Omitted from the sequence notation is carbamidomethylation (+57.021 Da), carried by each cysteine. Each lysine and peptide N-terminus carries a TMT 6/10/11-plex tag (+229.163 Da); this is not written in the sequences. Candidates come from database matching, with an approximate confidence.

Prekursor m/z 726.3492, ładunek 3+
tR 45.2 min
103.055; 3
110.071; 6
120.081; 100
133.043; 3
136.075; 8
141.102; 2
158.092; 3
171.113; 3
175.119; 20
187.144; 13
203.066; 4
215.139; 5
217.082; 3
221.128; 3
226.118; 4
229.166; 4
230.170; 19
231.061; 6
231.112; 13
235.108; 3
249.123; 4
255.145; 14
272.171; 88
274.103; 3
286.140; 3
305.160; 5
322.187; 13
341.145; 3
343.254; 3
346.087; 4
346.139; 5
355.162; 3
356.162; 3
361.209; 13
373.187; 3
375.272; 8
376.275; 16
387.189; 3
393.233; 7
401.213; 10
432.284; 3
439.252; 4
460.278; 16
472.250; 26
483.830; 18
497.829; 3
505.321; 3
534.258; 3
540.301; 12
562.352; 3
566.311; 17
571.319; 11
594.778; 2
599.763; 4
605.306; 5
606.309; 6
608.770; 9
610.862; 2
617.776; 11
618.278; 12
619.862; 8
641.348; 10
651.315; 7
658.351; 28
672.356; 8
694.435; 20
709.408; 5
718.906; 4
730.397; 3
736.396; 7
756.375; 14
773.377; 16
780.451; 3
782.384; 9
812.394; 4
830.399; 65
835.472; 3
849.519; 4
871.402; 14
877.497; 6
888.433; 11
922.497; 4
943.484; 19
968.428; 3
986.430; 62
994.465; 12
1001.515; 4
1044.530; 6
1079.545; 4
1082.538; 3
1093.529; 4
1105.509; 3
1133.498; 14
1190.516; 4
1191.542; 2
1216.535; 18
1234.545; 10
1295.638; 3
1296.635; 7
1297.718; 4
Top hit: YFTDDDFTLGDSVAEPR
Estimated probability: 0.99
Modifications: only the fixed ones
Calculated mass: 2176.0163 Da
Precursor mass error: +4.3 ppm
Share of listed intensity explained: 64%
Bonds covered: 16 of 16
Observed mass: 2176.026 Da
Residues whose order the peaks leave open: none
Annotated peaks: [(120.081, "Imm-F"), (136.075, "Imm-Y"), (158.092, "y1-NH3"), (171.113, "internal LG"), (175.119, "y1"), (187.144, "internal TL-CO"), (203.066, "internal DS"), (215.139, "internal TL"), (217.082, "internal TD"), (221.128, "internal FT-CO"), (230.170, "tag ion"), (231.061, "internal DD"), (231.112, "internal FT-H2O"), (249.123, "internal FT"), (255.145, "y2-NH3"), (272.171, "y2"), (286.140, "internal LGD"), (346.087, "internal DDD"), (387.189, "y7(2+)"), (393.233, "b1"), (401.213, "y3"), (472.250, "y4"), (540.301, "b2"), (571.319, "y5"), (641.348, "b3"), (658.351, "y6"), (756.375, "b4"), (773.377, "y7"), (812.394, "y8-H2O"), (830.399, "y8"), (871.402, "b5"), (943.484, "y9"), (986.430, "b6"), (1044.530, "y10"), (1105.509, "a7"), (1133.498, "b7"), (1216.535, "b8-H2O"), (1234.545, "b8")]

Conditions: The sample derives from Oceanidesulfovibrio marinus. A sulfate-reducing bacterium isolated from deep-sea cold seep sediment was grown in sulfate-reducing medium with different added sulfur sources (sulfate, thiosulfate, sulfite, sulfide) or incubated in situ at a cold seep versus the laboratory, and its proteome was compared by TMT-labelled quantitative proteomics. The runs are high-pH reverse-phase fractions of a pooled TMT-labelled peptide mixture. Recorded for this sample: run type: fraction series; strain: CS1; material: cells. Cleavage enzyme: trypsin. These are HCD spectra acquired on Q Exactive Plus.